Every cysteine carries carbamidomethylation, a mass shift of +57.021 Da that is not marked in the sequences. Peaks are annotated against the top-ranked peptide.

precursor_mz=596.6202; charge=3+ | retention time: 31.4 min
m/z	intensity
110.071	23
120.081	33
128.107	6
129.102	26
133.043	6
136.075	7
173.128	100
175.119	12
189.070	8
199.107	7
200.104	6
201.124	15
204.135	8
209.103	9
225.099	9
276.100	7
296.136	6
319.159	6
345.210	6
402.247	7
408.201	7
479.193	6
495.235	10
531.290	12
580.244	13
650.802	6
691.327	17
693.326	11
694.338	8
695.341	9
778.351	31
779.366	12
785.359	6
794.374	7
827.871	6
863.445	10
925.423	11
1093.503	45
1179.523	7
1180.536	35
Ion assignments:
y_1	175.119
y_3	402.247
y_4	531.290
y_5	691.327
y_6	778.351
y_7	925.423
y_9	1093.503
y_10	1180.536
y_14++	794.374
b_2	201.124
b_7	695.341
b_9	863.445
y_14-H2O++	785.359
a_2	173.128
internal AQ	200.104
internal AH	209.103
internal HS	225.099
internal AHS	296.136
internal AQAH	408.201
immonium H	110.071
immonium F	120.081
immonium C(cam)	133.043
Possible identities:
#1 SIAQAHSPAFSCEQVR [firm, 99%]
Modifications: only the fixed ones; Molecular formula: C75H118N24O25S; Intensity explained: 72%; Bond coverage: 9 of 15; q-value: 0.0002; Protein match: Monocyte differentiation antigen CD14 (CD14, P08571); Location: 176-191; Measured neutral mass: 1786.839 Da; Specificity: one end was not made by the enzyme; Order taken from the database: S1-I2, A3-H6, P8-A9, Q14-V15

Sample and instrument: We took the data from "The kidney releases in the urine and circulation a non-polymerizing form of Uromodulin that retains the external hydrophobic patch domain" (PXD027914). Source organism: Homo sapiens. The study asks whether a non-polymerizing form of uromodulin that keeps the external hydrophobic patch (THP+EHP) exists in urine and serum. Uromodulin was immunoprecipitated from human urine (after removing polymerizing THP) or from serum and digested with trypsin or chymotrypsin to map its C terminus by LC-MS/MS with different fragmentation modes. The sample: material: urine; method: Orbitrap Exploris 480, FAIMS 3 compensation voltages, 180 min gradient. The protease here was trypsin. How were the ions fragmented? By HCD.